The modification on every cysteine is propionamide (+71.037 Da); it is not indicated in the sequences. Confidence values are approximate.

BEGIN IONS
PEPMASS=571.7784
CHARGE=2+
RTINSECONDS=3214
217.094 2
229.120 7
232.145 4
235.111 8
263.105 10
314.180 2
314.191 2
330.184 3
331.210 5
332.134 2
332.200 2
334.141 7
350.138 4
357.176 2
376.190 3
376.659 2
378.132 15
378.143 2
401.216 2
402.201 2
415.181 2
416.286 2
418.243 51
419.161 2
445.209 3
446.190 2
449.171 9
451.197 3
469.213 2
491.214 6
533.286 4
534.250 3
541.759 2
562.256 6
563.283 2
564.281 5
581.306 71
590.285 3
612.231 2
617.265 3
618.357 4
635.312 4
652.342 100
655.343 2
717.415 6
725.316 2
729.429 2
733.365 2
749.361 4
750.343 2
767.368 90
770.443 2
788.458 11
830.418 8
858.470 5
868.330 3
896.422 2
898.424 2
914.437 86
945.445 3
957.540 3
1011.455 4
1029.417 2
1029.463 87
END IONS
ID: IDFDAYSVGR
Probability correct: 0.99
Modifications: none
Elemental formula: C51H75N13O17
Theoretical neutral mass: 1141.5404 Da
Precursor error: +1.6 ppm
Share of listed intensity explained: 83%
Bond coverage: 7 of 9
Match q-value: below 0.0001
Precursor neutral mass: 1141.542 Da
Specificity: one end was not made by the enzyme
Fragment ions: b2 at 229.120, internal DF at 263.105, y3-NH3 at 314.180, y3 at 331.210, internal FDA at 334.141, internal DAY at 350.138, b3 at 376.190, internal DFD at 378.132, y4-NH3 at 401.216, y4 at 418.243, internal DFDA at 449.171, b4 at 491.214, b5 at 562.256, y5-NH3 at 564.281, y5 at 581.306, y6-NH3 at 635.312, y6 at 652.342, b6 at 725.316, y7-H2O at 749.361, y7-NH3 at 750.343, y7 at 767.368, y8-H2O at 896.422, y8 at 914.437, y9-H2O at 1011.455, y9 at 1029.463

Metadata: The biological material was derived from Homo sapiens. Pathological Tau was isolated from post-mortem brains of people with different tauopathies (Alzheimer disease, familial AD, chronic traumatic encephalopathy, corticobasal degeneration, Pick's disease, progressive supranuclear palsy, dementia with Lewy bodies) and healthy controls to map disease-specific post-translational modifications. This subset holds data-dependent acquisition runs of sarkosyl-insoluble Tau fractions from Alzheimer disease and chronic traumatic encephalopathy cases. Experimental condition: material: cerebral cortex; clinical group: chronic traumatic encephalopathy; extract: sarkosyl-insoluble fraction. Proteolysis was carried out with trypsin. The experiment used timsTOF Pro as its mass spectrometer.